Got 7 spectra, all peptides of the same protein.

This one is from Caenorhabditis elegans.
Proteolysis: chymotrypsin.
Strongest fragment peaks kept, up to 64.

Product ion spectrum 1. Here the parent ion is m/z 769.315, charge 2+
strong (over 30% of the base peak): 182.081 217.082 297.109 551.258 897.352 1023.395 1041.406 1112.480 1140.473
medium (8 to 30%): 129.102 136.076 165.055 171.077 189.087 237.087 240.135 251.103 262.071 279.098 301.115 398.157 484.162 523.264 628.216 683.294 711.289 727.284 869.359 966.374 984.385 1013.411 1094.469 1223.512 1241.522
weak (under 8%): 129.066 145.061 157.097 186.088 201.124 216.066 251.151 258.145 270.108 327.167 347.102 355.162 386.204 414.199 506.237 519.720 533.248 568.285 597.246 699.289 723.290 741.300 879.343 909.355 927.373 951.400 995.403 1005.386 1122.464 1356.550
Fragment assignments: y1 (182.081), y2 (297.109), y3 (398.157), b3 (186.088), b4 (301.115), b5 (414.199), b6 (551.258), b7 (711.289), b9 (897.352), b10 (984.385), b11 (1041.406), b12 (1140.473), b13 (1241.522), b14 (1356.550), y2-H2O (279.098), b6-H2O (533.248), b9-H2O (879.343), b10-H2O (966.374), b11-H2O (1023.395), b12-H2O (1122.464), b13-H2O (1223.512), a5 (386.204), a6 (523.264), a7 (683.294), a9 (869.359), a11 (1013.411), a12 (1112.480), GA internal (129.066), GV-CO internal (129.102), SG internal (145.061), GV internal (157.097), ES-CO internal (189.087), VT internal (201.124), ES internal (217.082), GVT-H2O internal (240.135), LH internal (251.151), GVT internal (258.145), C(cam)GE internal (347.102), HC(cam)GE internal (484.162), imm(Y) (136.076)
Proposed peptides:
#1 GGADLHC(cam)GESGVTDY (99%)

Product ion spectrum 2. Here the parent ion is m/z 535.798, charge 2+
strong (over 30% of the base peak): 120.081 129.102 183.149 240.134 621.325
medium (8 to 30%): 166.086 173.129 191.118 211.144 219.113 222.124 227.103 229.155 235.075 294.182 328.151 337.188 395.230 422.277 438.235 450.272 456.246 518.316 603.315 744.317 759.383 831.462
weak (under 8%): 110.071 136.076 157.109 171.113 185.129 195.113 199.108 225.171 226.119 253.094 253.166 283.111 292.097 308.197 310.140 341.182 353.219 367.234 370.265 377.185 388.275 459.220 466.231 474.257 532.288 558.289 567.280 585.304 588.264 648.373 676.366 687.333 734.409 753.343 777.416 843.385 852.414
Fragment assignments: y1 (166.086), y2 (294.182), y3 (395.230), y5 (621.325), y6 (734.409), y7 (831.462), b2 (240.134), b3 (337.188), b4 (450.272), b6 (676.366), b7 (777.416), y5-H2O (603.315), b2-H2O (222.124), a4 (422.277), a6 (648.373), PIP internal (308.197), PET-H2O internal (310.140), PET internal (328.151), PETK internal (456.246), imm(F) (120.081)
Proposed peptides:
#1 (pyro)-QKPIPETKF (99%)

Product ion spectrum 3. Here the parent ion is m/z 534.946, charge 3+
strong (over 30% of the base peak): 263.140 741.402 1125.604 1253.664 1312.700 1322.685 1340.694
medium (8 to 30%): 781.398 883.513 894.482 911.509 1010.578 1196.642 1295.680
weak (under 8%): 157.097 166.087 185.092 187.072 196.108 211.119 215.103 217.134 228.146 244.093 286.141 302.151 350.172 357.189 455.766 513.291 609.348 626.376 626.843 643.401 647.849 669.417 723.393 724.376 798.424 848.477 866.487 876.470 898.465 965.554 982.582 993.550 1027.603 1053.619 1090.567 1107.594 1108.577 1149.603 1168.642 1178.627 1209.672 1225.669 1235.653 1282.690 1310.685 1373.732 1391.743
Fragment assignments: y1 (166.087), y2 (263.140), y3 (350.172), b2 (228.146), b3 (357.189), b4 (513.291), b5 (626.376), b6 (741.402), b7 (798.424), b8 (911.509), b9 (1010.578), b10 (1125.604), b11 (1196.642), b12 (1253.664), b13 (1340.694), b2-NH3 (211.119), b5-NH3 (609.348), b6-H2O (723.393), b6-NH3 (724.376), b7-NH3 (781.398), b8-NH3 (894.482), b9-NH3 (993.550), b10-H2O (1107.594), b10-NH3 (1108.577), b11-H2O (1178.627), b12-H2O (1235.653), b13-H2O (1322.685), a8 (883.513), a9 (982.582), a11 (1168.642), a12 (1225.669), a13 (1312.700), SP-CO internal (157.097), SP internal (185.092), DA internal (187.072), VD internal (215.103), DAG internal (244.093), IDG internal (286.141)
Proposed peptides:
#1 ARERIDGIVDAGSPF (99%)

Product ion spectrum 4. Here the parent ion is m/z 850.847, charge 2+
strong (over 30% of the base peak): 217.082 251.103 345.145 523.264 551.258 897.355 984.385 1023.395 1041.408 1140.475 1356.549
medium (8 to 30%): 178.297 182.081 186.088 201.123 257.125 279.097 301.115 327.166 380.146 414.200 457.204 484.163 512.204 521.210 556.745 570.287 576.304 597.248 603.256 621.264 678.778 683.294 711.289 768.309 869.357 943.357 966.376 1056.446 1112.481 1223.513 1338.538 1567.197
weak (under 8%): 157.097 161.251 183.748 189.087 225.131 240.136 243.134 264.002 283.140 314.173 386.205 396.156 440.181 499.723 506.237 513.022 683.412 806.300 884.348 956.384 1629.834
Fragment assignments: y1 (182.081), y2 (345.145), b3 (186.088), b4 (301.115), b5 (414.200), b6 (551.258), b7 (711.289), b8 (768.309), b9 (897.355), b10 (984.385), b11 (1041.408), b11(2+) (521.210), b12 (1140.475), b13(2+) (621.264), b14 (1356.549), b14(2+) (678.778), b10-H2O (966.376), b11-H2O (1023.395), b11-H2O(2+) (512.204), b13-H2O (1223.513), b14-H2O (1338.538), a5 (386.205), a6 (523.264), a7 (683.294), a9 (869.357), a10 (956.384), a12 (1112.481), GV internal (157.097), ES-CO internal (189.087), VT internal (201.123), ES internal (217.082), DY-CO internal (251.103), DY internal (279.097), TDY internal (380.146), HC(cam)GE internal (484.163)
Proposed peptides:
#1 GGADLHC(cam)GESGVTDYY (99%)

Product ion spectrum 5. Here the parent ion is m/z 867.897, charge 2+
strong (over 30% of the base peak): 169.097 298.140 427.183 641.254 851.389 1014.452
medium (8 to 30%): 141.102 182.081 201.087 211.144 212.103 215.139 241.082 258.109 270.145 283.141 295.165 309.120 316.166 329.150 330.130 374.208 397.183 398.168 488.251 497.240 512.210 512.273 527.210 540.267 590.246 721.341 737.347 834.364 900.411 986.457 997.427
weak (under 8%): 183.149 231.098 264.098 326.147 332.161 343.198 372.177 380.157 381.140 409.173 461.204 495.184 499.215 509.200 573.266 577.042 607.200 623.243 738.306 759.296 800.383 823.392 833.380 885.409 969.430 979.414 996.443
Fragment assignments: y1 (182.081), y2 (295.165), y6 (721.341), b2 (212.103), b3 (326.147), b4 (397.183), b5 (512.210), b6 (641.254), b7 (738.306), b8 (851.389), b9 (1014.452), b3-NH3 (309.120), b4-NH3 (380.157), b5-NH3 (495.184), b6-H2O (623.243), b8-H2O (833.380), b8-NH3 (834.364), b9-H2O (996.443), b9-NH3 (997.427), a8 (823.392), a9 (986.457), PNA internal (283.141), PAE internal (298.140), AEE internal (330.130), YPA internal (332.161), EEI internal (372.177), PLY internal (374.208), PNAD internal (398.168), PAEE internal (427.183), YPAE internal (461.204), PNADE internal (527.210), PAEEI internal (540.267)
Proposed peptides:
#1 NPNADEPLYPAEEIY (99%)

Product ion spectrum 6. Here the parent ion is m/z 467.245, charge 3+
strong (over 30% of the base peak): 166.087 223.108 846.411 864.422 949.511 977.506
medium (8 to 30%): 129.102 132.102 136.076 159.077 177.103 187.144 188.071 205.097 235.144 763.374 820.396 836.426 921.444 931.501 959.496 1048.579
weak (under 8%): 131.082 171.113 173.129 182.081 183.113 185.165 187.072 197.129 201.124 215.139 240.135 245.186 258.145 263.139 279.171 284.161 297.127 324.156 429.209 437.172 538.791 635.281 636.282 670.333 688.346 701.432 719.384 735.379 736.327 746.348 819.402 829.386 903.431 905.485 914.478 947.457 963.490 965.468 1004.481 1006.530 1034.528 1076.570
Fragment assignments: y1 (166.087), y2 (223.108), y3 (324.156), b2 (258.145), b6 (763.374), b7 (864.422), b8 (977.506), b9 (1076.570), b9(2+) (538.791), y2-H2O (205.097), b2-H2O (240.135), b6-NH3 (746.348), b7-H2O (846.411), b8-H2O (959.496), a6 (735.379), a7 (836.426), a8 (949.511), a9 (1048.579), TG-CO internal (131.082), TG internal (159.077), VT-CO internal (173.129), VT-H2O internal (183.113), GE internal (187.072), TL-CO internal (187.144), TL-H2O internal (197.129), VT internal (201.124), TL internal (215.139), imm(Y) (136.076)
Proposed peptides:
#1 KERYGETLVTGF (99%)

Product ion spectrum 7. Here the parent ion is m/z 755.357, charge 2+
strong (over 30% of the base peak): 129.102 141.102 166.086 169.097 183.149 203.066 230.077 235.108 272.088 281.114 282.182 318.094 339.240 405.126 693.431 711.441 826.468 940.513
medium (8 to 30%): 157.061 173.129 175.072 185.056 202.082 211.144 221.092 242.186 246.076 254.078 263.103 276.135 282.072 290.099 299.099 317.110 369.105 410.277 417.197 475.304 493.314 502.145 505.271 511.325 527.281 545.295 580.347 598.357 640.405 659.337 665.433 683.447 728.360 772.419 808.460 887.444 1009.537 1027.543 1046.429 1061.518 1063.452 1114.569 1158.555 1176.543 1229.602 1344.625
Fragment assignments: y1 (166.086), y2 (281.114), b2 (169.097), b3 (282.182), b4 (410.277), b5 (511.325), b6 (598.357), b7 (711.441), b8 (826.468), b9 (940.513), b10 (1027.543), b11 (1114.569), b12 (1229.602), b13 (1344.625), y2-H2O (263.103), b5-H2O (493.314), b6-H2O (580.347), b7-H2O (693.431), b8-H2O (808.460), b10-H2O (1009.537), b10-H2O(2+) (505.271), a2 (141.102), a7 (683.447), SS-H2O internal (157.061), SS internal (175.072), PI-CO internal (183.149), SD-H2O internal (185.056), NS internal (202.082), SD internal (203.066), PI internal (211.144), DN internal (230.077), IK internal (242.186), SSD-H2O internal (272.088), SSD internal (290.099), DNS-H2O internal (299.099), DNS internal (317.110), SDD internal (318.094), PIK internal (339.240), SSDD internal (405.126), TSID internal (417.197), PIKTSI internal (640.405)
Proposed peptides:
#1 APIKTSIDNSSDDF (99%)

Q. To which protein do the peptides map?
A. Probable methylcrotonoyl-CoA carboxylase beta chain, mitochondrial (mccc-2, P34385).

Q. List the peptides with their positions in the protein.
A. APIKTSIDNSSDDF (74-87), ARERIDGIVDAGSPF (128-142), GGADLHCGESGVTDY (306-320), GGADLHCGESGVTDYY (306-321), NPNADEPLYPAEEIY (349-363), KERYGETLVTGF (393-404), QKPIPETKF (595-603).

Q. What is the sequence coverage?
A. Sequence coverage is 13% (81 of 608 residues).